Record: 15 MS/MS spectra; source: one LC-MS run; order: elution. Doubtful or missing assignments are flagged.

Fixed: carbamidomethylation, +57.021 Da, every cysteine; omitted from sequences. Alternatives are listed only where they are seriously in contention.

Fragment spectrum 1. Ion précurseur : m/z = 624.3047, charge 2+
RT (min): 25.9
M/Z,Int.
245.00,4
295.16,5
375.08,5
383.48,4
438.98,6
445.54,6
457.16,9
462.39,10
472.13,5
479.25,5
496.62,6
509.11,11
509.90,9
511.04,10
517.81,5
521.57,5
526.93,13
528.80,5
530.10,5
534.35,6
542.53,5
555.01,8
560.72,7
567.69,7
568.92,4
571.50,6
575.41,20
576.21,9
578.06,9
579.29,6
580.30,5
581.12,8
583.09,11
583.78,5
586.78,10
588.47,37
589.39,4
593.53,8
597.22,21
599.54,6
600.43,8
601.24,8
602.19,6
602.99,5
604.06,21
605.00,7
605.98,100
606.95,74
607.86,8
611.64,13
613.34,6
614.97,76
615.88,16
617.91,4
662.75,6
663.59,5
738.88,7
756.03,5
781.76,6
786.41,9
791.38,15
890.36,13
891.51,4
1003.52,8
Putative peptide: N(deam)EIVEEASVEK
Estimated probability: 0.95
Ions assigned: 375.08 [y3]; 462.39 [y4]; 791.38 [y7]; 890.36 [y8]; 1003.52 [y9]; 245.00 [b2]; 457.16 [b4]; 786.41 [b7]; 614.97 [prec-H2O(2+)]; 891.51 [y8 isotope]

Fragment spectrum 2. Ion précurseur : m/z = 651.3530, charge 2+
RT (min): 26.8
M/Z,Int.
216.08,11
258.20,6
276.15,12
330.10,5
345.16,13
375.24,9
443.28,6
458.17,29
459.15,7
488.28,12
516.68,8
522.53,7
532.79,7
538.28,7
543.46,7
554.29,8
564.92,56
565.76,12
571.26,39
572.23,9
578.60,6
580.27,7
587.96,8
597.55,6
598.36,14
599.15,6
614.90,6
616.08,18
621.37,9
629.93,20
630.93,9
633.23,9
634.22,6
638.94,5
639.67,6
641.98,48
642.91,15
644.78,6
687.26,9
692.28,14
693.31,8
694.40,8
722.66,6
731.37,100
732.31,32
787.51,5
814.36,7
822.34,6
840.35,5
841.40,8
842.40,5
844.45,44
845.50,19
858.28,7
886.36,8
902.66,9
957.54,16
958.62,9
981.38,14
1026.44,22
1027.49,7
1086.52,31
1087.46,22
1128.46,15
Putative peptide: SQELIN(deam)QLVEK
Estimated probability: 0.98
Ions assigned: 276.15 [y2]; 375.24 [y3]; 488.28 [y4]; 731.37 [y6]; 844.45 [y7]; 957.54 [y8]; 1086.52 [y9]; 216.08 [b2]; 345.16 [b3]; 458.17 [b4]; 571.26 [b5]; 814.36 [b7]; 1026.44 [b9]; 258.20 [y2-H2O]; 598.36 [y5-H2O]; 554.29 [b5-NH3]; 641.98 [prec-H2O(2+)]; 459.15 [b4 isotope]; 572.23 [b5 isotope]; 732.31 [y6 isotope]; 845.50 [y7 isotope]; 958.62 [y8 isotope]; 1027.49 [b9 isotope]; 1087.46 [y9 isotope]

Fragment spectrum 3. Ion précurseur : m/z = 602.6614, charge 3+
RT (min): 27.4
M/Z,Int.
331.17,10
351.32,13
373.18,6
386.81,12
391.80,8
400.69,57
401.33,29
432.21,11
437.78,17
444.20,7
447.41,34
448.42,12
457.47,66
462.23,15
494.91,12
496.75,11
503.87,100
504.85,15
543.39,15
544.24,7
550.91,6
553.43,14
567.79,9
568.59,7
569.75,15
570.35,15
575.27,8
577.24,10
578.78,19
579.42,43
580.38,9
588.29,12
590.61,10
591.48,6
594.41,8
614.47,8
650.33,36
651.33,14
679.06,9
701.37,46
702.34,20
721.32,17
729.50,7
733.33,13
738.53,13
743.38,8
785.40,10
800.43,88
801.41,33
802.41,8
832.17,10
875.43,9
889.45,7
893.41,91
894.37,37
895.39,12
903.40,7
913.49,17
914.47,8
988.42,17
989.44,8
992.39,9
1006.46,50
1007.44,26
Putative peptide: KTETQIVIN(deam)GAAFTSPK
Estimated probability: 0.95
Ions assigned: 331.17 [y3]; 432.21 [y4]; 650.33 [y6]; 721.32 [y7]; 893.41 [y9]; 447.41 [y9(2+)]; 1006.46 [y10]; 503.87 [y10(2+)]; 553.43 [y11(2+)]; 588.29 [b5]; 701.37 [b6]; 351.32 [b6(2+)]; 800.43 [b7]; 400.69 [b7(2+)]; 913.49 [b8]; 457.47 [b8(2+)]; 543.39 [b10(2+)]; 578.78 [b11(2+)]; 614.47 [b12(2+)]; 738.53 [b14(2+)]; 875.43 [y9-H2O]; 569.75 [b11-H2O(2+)]; 729.50 [b14-H2O(2+)]; 651.33 [y6 isotope]; 702.34 [b6 isotope]; 801.41 [b7 isotope]; 894.37 [y9 isotope]; 914.47 [b8 isotope]; 1007.44 [y10 isotope]

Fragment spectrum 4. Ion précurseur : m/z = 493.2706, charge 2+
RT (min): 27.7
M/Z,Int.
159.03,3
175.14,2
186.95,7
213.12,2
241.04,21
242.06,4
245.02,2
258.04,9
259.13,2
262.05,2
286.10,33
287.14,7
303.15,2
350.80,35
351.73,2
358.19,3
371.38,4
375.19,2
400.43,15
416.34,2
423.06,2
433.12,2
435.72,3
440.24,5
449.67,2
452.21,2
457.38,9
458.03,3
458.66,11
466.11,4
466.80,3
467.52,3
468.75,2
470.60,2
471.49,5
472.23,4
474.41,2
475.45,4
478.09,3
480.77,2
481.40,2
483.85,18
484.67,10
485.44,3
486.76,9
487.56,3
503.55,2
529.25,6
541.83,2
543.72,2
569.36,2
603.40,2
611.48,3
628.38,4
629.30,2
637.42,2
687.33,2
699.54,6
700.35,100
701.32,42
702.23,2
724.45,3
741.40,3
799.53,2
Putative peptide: N(deam)AVPEVLSR
Estimated probability: 0.99
Ions assigned: 262.05 [y2]; 603.40 [y5]; 700.35 [y6]; 350.80 [y6(2+)]; 799.53 [y7]; 400.43 [y7(2+)]; 435.72 [y8(2+)]; 186.95 [b2]; 286.10 [b3]; 724.45 [b7]; 358.19 [y3-NH3]; 457.38 [y4-NH3]; 159.03 [a2]; 258.04 [a3]; 701.32 [y6 isotope]

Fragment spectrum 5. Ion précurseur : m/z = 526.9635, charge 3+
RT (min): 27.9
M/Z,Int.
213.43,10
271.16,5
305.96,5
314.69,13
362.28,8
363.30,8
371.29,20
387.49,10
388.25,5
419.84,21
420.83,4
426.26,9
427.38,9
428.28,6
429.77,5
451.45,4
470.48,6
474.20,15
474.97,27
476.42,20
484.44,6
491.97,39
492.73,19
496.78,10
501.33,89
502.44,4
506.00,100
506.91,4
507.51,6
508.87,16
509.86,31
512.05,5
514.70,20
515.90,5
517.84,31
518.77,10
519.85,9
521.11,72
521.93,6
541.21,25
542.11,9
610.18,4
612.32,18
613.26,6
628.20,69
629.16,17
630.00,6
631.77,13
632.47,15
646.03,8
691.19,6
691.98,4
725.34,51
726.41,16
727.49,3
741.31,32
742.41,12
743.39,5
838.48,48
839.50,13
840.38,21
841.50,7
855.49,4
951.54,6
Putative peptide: RVNLELILSN(deam)HNR
Estimated probability: 0.90
Alternatives: RVNLELILSNHN(deam)R (prob. 0.05)
Positional isomers that this scan does not fully resolve.
Ions assigned under the best match: 426.26 [y3]; 541.21 [y4]; 628.20 [y5]; 314.69 [y5(2+)]; 741.31 [y6]; 371.29 [y6(2+)]; 484.44 [y8(2+)]; 612.32 [b5]; 725.34 [b6]; 838.48 [b7]; 419.84 [b7(2+)]; 951.54 [b8]; 476.42 [b8(2+)]; 646.03 [b11(2+)]; 610.18 [y5-H2O]; 362.28 [y6-H2O(2+)]; 521.11 [prec-H2O(3+)]; 542.11 [y4 isotope]; 613.26 [b5 isotope]; 629.16 [y5 isotope]; 726.41 [b6 isotope]; 742.41 [y6 isotope]; 839.50 [b7 isotope]

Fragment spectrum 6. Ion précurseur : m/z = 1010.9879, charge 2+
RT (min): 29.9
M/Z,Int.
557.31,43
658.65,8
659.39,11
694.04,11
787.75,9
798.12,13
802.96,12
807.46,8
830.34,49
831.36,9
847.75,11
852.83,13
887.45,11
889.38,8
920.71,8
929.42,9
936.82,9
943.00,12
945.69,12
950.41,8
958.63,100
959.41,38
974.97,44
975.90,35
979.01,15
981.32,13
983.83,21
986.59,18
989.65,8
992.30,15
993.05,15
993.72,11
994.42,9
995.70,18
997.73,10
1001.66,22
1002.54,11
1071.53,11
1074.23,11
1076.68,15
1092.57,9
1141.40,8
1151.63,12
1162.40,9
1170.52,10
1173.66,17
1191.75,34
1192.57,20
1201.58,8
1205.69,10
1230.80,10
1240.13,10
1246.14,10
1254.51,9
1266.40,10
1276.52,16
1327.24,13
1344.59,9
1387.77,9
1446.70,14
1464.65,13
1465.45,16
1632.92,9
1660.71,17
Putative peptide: AFVAGADIAEM(ox)VN(deam)GTPVEGR
Estimated probability: 0.85
Ions assigned: 557.31 [y5]; 830.34 [y8]; 929.42 [y9]; 1076.68 [y10]; 1205.69 [y11]; 1276.52 [y12]; 1632.92 [y16]; 1092.57 [b11]; 1191.75 [b12]; 1464.65 [b15]; 1660.71 [b17]; 1173.66 [b12-H2O]; 1446.70 [b15-H2O]; 831.36 [y8 isotope]; 1192.57 [b12 isotope]

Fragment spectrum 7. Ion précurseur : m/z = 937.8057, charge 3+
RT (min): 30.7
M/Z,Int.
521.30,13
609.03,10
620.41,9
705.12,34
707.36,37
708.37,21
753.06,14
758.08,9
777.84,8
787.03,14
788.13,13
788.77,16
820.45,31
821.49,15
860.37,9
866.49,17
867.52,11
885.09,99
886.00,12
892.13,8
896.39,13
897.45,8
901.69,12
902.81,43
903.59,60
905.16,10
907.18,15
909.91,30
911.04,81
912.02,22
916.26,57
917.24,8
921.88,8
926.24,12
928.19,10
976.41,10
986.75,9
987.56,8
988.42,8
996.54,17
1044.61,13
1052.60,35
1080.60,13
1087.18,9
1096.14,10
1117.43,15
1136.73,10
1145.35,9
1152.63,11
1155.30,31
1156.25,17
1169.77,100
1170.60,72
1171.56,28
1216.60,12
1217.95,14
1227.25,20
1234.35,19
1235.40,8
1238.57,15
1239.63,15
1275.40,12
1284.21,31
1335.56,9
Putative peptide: LTEYSEHKLDLNEGTM(ox)ILSVYNPK picked at isotope +1
Estimated probability: 0.99
Ions assigned: 521.30 [y4]; 620.41 [y5]; 707.36 [y6]; 820.45 [y7]; 1080.60 [y9]; 1238.57 [y11]; 1044.61 [y18(2+)]; 1152.63 [y20(2+)]; 1234.35 [y21(2+)]; 860.37 [b7]; 988.42 [b8]; 1216.60 [b10]; 609.03 [b10(2+)]; 787.03 [b13(2+)]; 1052.60 [b18(2+)]; 1096.14 [b19(2+)]; 1227.25 [b21(2+)]; 1284.21 [b22(2+)]; 1087.18 [b19-H2O(2+)]; 1136.73 [b20-H2O(2+)]; 708.37 [y6 isotope]; 821.49 [y7 isotope]; 1239.63 [y11 isotope]

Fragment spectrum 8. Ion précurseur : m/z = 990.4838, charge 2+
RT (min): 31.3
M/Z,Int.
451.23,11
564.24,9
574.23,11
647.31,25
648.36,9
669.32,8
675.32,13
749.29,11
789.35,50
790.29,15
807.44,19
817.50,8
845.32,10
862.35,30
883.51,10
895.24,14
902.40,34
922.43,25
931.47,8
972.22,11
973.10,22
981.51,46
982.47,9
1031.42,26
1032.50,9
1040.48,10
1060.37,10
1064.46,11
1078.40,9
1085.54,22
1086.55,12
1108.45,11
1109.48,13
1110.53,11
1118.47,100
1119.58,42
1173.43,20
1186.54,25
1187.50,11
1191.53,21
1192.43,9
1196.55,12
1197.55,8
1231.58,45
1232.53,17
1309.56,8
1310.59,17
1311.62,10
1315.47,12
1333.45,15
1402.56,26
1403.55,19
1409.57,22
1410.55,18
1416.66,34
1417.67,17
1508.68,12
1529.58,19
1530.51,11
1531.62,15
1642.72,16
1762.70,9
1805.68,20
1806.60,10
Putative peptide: VN(deam)SFDGQISEINTNLEAK
Estimated probability: 0.95
Ions assigned: 574.23 [y5]; 675.32 [y6]; 789.35 [y7]; 902.40 [y8]; 1031.42 [y9]; 1118.47 [y10]; 1231.58 [y11]; 1416.66 [y13]; 1531.62 [y14]; 883.51 [y16(2+)]; 564.24 [b5]; 749.29 [b7]; 862.35 [b8]; 1078.40 [b10]; 1191.53 [b11]; 1762.70 [b16]; 845.32 [b8-NH3]; 1060.37 [b10-H2O]; 1173.43 [b11-H2O]; 981.51 [prec-H2O(2+)]; 790.29 [y7 isotope]; 1032.50 [y9 isotope]; 1119.58 [y10 isotope]; 1192.43 [b11 isotope]; 1232.53 [y11 isotope]; 1417.67 [y13 isotope]

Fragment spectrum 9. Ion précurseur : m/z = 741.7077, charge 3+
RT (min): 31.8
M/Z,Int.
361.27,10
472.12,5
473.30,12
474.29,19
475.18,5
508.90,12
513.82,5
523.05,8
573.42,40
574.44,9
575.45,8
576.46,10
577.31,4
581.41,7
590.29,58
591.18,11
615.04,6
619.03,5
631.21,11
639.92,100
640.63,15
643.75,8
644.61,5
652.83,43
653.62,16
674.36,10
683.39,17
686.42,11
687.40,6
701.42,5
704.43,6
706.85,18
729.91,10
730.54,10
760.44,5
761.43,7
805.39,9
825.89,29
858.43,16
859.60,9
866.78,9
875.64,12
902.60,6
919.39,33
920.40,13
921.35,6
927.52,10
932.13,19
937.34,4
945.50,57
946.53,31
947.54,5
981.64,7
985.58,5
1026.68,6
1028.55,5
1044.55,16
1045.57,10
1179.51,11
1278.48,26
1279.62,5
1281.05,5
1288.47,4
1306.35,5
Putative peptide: QEGFNQTNPYVSN(deam)GIVIVSR
Estimated probability: 0.95
Ions assigned: 361.27 [y3]; 474.29 [y4]; 573.42 [y5]; 686.42 [y6]; 858.43 [y8]; 945.50 [y9]; 473.30 [y9(2+)]; 1044.55 [y10]; 523.05 [y10(2+)]; 652.83 [y12(2+)]; 805.39 [b7]; 919.39 [b8]; 508.90 [b9(2+)]; 1179.51 [b10]; 590.29 [b10(2+)]; 1278.48 [b11]; 639.92 [b11(2+)]; 683.39 [b12(2+)]; 825.89 [b15(2+)]; 875.64 [b16(2+)]; 932.13 [b17(2+)]; 981.64 [b18(2+)]; 927.52 [y9-H2O]; 513.82 [y10-H2O(2+)]; 581.41 [b10-H2O(2+)]; 674.36 [b12-H2O(2+)]; 475.18 [y4 isotope]; 574.44 [y5 isotope]; 687.40 [y6 isotope]; 859.60 [y8 isotope]; 920.40 [b8 isotope]; 946.53 [y9 isotope]; 1045.57 [y10 isotope]; 1279.62 [b11 isotope]

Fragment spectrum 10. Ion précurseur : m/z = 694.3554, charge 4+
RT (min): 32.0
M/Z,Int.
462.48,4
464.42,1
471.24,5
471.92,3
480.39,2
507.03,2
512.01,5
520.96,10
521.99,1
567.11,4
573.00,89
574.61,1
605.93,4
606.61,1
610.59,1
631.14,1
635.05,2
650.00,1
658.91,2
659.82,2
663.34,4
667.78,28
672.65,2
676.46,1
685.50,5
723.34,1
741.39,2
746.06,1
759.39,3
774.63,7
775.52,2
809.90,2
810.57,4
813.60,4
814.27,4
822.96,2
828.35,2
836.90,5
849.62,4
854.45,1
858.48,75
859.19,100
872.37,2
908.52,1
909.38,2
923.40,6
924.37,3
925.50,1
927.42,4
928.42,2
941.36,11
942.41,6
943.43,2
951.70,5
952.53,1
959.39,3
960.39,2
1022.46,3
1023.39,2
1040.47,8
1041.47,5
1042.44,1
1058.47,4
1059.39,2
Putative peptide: EHYESILSVPAGDDIISHIHTVANR picked at isotope +1
Estimated probability: 0.90
Ions assigned: 774.63 [y14(2+)]; 809.90 [y15(2+)]; 858.48 [y16(2+)]; 573.00 [y16(3+)]; 951.70 [y18(2+)]; 759.39 [b6]; 959.39 [b8]; 1058.47 [b9]; 941.36 [b8-H2O]; 1040.47 [b9-H2O]; 520.96 [b9-H2O(2+)]; 942.41 [b8-H2O isotope]; 960.39 [b8 isotope]; 1041.47 [b9-H2O isotope]; 1059.39 [b9 isotope]

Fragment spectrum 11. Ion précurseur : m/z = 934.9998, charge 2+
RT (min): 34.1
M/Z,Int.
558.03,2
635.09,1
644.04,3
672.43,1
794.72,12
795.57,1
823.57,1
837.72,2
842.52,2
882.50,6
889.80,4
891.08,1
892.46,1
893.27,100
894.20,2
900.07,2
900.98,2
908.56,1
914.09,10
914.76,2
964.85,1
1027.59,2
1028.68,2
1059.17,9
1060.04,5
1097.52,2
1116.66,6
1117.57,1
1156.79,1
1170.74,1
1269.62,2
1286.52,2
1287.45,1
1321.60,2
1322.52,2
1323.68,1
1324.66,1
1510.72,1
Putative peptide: DVAWQIQN(deam)AGINVVNVK
Estimated probability: 0.70
Ions assigned: 842.52 [y8]

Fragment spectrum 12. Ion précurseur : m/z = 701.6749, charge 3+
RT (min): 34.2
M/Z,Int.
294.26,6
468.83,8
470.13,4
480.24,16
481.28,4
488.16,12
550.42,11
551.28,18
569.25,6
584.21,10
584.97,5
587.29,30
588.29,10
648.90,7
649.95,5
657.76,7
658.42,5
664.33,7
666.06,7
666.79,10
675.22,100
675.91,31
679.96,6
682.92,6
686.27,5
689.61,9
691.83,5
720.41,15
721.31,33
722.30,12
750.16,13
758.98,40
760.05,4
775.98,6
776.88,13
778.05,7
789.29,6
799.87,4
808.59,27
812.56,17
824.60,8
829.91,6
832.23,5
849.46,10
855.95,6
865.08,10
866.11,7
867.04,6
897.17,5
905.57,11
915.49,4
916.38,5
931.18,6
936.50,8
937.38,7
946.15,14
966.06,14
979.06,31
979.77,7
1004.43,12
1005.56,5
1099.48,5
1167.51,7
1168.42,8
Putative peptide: TAAMLVN(deam)SGSAYSQGLADAFK
Estimated probability: 0.95
Ions assigned: 480.24 [y4]; 551.28 [y5]; 664.33 [y6]; 721.31 [y7]; 849.46 [y8]; 936.50 [y9]; 468.83 [y9(2+)]; 1099.48 [y10]; 550.42 [y10(2+)]; 657.76 [y13(2+)]; 758.98 [y15(2+)]; 808.59 [y16(2+)]; 865.08 [y17(2+)]; 966.06 [y19(2+)]; 488.16 [b5]; 587.29 [b6]; 789.29 [b8]; 1004.43 [b11]; 1167.51 [b12]; 584.21 [b12(2+)]; 691.83 [b14(2+)]; 720.41 [b15(2+)]; 776.88 [b16(2+)]; 812.56 [b17(2+)]; 905.57 [b19(2+)]; 979.06 [b20(2+)]; 470.13 [b5-H2O]; 569.25 [b6-H2O]; 915.49 [b10-H2O]; 916.38 [b10-NH3]; 682.92 [b14-H2O(2+)]; 481.28 [y4 isotope]; 588.29 [b6 isotope]; 722.30 [y7 isotope]; 1005.56 [b11 isotope]

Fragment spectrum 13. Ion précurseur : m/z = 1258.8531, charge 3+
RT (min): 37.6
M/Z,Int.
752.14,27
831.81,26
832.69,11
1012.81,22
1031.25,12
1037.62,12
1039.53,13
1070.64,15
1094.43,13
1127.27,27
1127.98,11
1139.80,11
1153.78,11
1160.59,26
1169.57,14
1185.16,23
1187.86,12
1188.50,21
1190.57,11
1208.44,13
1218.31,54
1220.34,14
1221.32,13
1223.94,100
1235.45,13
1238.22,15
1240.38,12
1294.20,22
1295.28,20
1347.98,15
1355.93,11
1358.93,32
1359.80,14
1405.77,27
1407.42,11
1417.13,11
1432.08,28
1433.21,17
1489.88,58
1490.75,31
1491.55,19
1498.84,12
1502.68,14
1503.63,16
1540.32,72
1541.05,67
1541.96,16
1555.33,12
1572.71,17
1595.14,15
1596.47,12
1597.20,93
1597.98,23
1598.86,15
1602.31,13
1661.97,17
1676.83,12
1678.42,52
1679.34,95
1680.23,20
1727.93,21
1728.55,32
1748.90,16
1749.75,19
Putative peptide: CGTVYITDFEAFDDDDVFCPECGEQFHLEEK picked at isotope +2
Estimated probability: 0.80
Alternatives: CGTVYITDFEAFDDDDVFCPECGEQ(deam)FHLEEK picked at isotope +1 (prob. 0.20)
The 1 Da shift has two readings: isotope or deamidation.
Ions assigned under the best match: 1405.77 [y11]; 1502.68 [y12]; 831.81 [y13(2+)]; 1012.81 [y16(2+)]; 1185.16 [y19(2+)]; 1294.20 [y21(2+)]; 1358.93 [y22(2+)]; 1432.08 [y23(2+)]; 1489.88 [y24(2+)]; 1540.32 [y25(2+)]; 1678.42 [y27(2+)]; 1727.93 [y28(2+)]; 1749.75 [b15]; 1039.53 [b9-H2O]; 752.14 [y18(3+) or y12(2+)]; 1503.63 [y12 isotope]

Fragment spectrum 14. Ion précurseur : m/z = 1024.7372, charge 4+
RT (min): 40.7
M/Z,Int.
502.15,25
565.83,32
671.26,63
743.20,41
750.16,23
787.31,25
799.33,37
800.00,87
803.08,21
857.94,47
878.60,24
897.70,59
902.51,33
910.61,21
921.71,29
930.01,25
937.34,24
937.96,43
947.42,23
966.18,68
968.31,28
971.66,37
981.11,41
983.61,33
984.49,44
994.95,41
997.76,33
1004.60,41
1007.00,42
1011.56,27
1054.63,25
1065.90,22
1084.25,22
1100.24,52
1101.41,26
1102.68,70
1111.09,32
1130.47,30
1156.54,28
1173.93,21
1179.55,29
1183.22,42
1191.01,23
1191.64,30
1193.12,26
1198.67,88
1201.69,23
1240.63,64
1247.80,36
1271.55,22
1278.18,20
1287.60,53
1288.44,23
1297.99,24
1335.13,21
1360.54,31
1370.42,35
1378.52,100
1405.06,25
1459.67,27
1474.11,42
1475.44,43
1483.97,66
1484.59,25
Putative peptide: N(deam)GQLACIVDKETATIDYLTICDDGSPLPM(ox)VGDLPEKE picked at isotope +1
Estimated probability: 0.85
Ions assigned: 502.15 [y4]; 787.31 [y7]; 1130.47 [y10]; 1484.59 [y14]; 1183.22 [y21(2+)]; 1240.63 [y22(2+)]; 947.42 [b17(2+)]; 1054.63 [b19(2+)]; 1111.09 [b20(2+)]; 1191.01 [b21(2+)]; 1378.52 [b25(2+)]; 1201.69 [a11]; 994.95 [y18(2+) or b18-H2O(2+)]

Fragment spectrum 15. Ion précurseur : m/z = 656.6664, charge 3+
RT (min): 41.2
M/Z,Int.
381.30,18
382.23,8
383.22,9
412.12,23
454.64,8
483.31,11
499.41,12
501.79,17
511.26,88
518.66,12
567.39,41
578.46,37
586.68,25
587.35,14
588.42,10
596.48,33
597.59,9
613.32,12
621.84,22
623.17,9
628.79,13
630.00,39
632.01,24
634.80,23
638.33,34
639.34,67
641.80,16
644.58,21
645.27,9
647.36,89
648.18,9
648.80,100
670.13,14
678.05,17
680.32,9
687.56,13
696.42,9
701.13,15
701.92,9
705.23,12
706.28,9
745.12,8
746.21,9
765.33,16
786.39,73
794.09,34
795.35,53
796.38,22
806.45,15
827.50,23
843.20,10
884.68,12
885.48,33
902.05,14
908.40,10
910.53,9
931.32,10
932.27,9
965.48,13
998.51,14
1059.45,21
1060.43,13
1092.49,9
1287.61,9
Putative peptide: LSIFDEPEAGIDLWSFK picked at isotope +1
Estimated probability: 0.99
Ions assigned: 381.30 [y3]; 567.39 [y4]; 680.32 [y5]; 795.35 [y6]; 908.40 [y7]; 965.48 [y8]; 483.31 [y8(2+)]; 518.66 [y9(2+)]; 632.01 [y11(2+)]; 696.42 [y12(2+)]; 827.50 [y14(2+)]; 705.23 [b6]; 931.32 [b8]; 501.79 [b9(2+)]; 1059.45 [b10]; 1287.61 [b12]; 644.58 [b12(2+)]; 701.13 [b13(2+)]; 794.09 [b14(2+)]; 796.38 [y6 isotope]; 1060.43 [b10 isotope]

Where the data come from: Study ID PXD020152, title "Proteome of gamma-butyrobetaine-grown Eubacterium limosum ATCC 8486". The sample analysed here came from Eubacterium limosum. Conditions of this sample: strain: ATCC 8486; genome: CP019962.1; material: cells; treatment: gamma-butyrobetaine as growth substrate; dose: 50 mM; medium: defined anaerobic low salt medium. Enzyme used for proteolysis: trypsin. The experiment used Orbitrap Fusion as its mass spectrometer. Fragment tolerance: 0.5 m/z.